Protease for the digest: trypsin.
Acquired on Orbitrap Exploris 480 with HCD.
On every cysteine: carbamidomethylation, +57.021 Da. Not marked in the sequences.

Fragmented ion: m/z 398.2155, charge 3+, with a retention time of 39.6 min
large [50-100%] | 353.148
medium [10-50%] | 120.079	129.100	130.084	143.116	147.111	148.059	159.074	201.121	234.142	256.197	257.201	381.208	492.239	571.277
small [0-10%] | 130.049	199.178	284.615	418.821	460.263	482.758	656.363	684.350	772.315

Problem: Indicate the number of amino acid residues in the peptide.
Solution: A total of 10 residues.

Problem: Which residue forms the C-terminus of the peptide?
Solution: K, lysine.

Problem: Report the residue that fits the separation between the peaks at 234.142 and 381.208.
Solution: The difference is 147.066, which corresponds to phenylalanine (F), residue mass 147.068.

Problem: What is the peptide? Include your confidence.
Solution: DLREGLQFSK (confident)

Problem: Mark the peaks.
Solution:
120.08,immonium F
129.10,y1-H2O+
130.08,y1-NH3+
147.11,y1+
201.12,a2+
234.14,y2+
381.21,y3+
482.76,y8++
492.24,y4-NH3+
571.28,b5+